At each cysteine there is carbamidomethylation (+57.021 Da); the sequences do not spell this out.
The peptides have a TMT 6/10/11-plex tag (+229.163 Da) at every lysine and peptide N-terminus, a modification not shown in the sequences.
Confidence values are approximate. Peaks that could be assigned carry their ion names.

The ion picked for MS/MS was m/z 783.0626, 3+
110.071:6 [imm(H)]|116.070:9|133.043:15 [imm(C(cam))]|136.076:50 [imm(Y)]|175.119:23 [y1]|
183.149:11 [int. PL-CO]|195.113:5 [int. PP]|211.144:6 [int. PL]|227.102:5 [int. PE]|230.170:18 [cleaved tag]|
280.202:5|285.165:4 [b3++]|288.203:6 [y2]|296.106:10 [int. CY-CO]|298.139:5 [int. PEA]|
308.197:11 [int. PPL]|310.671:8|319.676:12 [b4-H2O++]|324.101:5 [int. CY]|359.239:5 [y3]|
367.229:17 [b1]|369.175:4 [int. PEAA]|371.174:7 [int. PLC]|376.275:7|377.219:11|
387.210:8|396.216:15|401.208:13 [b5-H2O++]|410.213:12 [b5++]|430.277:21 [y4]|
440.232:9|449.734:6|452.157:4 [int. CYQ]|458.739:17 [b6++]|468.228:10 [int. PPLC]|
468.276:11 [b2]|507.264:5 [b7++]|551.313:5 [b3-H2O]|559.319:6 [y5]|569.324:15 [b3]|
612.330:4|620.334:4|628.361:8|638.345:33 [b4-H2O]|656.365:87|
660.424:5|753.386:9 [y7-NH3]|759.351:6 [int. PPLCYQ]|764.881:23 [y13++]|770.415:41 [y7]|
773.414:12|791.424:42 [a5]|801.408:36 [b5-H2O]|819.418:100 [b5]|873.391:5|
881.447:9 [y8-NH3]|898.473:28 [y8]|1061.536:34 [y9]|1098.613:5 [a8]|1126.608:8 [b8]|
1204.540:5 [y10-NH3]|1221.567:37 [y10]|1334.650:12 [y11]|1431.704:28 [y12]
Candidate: HTTSYPPLCYQNPEAALR (99%)
Mods: only the fixed ones | Formula: C101[13C]4H160N27[15N]O31S | Calculated mass: 2346.1630 Da | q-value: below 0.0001 | Organism: Mus musculus | Precursor neutral mass: 2346.166 Da | Residues whose order the peaks leave open: S4-Y5, N12-P13

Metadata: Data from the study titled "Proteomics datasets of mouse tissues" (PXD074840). organism=Mus musculus. Experimental condition: strain: C57BL/6N; sex: male and female mixed in TMT set. Proteolysis: trypsin. The instrument in this experiment was Orbitrap Exploris 240; ions were fragmented by HCD.